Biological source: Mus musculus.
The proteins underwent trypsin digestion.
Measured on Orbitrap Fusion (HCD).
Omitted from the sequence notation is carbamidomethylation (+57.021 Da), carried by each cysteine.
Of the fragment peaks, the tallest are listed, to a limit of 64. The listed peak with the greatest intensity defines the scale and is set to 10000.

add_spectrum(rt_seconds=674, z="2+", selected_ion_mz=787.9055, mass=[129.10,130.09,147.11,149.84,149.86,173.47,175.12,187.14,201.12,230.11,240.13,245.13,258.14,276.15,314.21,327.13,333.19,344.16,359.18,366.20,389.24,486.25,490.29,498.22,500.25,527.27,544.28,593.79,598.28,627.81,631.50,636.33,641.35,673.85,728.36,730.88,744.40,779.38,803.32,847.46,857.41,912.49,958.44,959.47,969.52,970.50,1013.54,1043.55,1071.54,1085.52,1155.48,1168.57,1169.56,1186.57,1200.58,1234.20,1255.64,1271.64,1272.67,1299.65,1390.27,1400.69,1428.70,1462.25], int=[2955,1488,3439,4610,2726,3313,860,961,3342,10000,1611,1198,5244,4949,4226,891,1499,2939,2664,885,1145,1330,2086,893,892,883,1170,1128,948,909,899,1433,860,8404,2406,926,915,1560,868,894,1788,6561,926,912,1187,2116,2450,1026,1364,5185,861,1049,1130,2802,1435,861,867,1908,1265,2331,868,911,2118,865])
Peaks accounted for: 147.11: y1, 276.15: y2, 389.24: y3, 490.29: y4, 847.46: y6, 673.85: y10++, 728.36: b6, 970.50: b7, 1085.52: b8, 1186.57: b9, 593.79: b9++, 1299.65: b10, 1428.70: b11, 129.10: y1-H2O, 130.09: y1-NH3, 258.14: y2-H2O, 1168.57: b9-H2O, 1169.56: b9-NH3, 201.12: a2, 314.21: a3, 1400.69: a11, 779.38: precursor-NH3++
Best candidate: LDLRDDK[GG]DTIEK
Probability correct: 99%
PTMs: a diglycine remnant of ubiquitin on K7 | Elemental formula: C65H111N19O26 | Monoisotopic mass: 1573.7948 Da | Cleavages seen: 7 of 11 | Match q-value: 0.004 | Observed mass: 1573.796 Da